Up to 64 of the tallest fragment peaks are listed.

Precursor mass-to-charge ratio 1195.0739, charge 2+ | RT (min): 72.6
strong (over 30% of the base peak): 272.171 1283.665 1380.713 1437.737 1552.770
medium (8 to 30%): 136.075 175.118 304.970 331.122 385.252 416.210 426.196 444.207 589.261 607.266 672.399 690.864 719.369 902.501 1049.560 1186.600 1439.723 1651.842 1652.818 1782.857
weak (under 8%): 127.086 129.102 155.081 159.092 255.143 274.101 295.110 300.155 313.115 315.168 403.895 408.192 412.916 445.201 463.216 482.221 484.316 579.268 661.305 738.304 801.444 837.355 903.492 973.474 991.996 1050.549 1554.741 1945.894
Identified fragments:
  175.12 y1
  272.17 y2
  385.25 y3
  484.32 y4
  672.40 y6
  801.44 y7
  902.50 y8
  1049.56 y9
  1186.60 y10
  1283.67 y11
  1380.71 y12
  690.86 y12^2+
  1437.74 y13
  719.37 y13^2+
  1552.77 y14
  1651.84 y15
  1782.86 y16
  973.47 y17^2+
  274.10 b3
  331.12 b4
  444.21 b5
  607.27 b6
  738.30 b7
  255.14 y2-17
  313.12 b4-18
  426.20 b5-18
  589.26 b6-18
  416.21 a5
  127.09 GP-28 internal
  155.08 GP internal
  295.11 YM internal
  300.16 EGL internal
  408.19 LYM internal
  463.22 EGLY internal
  136.08 immonium Y
Best hit: GSEGLYMVN[+0.9840]GPPHFTESTVLPR, probability 99%
Modified residues: deamidation on N9; Bonds covered: 18 of 21; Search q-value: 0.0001; From protein: Eukaryotic translation initiation factor 2A (Eif2a, Q8BJW6); Location: 12-33; Species: Mus musculus; Observed mass: 2388.133 Da; Order not shown by the fragments: G1-E3, S17-T18

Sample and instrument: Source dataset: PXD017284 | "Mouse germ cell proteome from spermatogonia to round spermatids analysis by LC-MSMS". Organism: Mus musculus. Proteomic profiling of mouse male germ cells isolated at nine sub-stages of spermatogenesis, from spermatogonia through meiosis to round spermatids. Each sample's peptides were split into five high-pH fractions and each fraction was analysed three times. The sample: material: male germ cells; fraction: fraction 2. Proteins were proteolysed with trypsin. MS2 spectra: HCD, acquired on Q Exactive HF.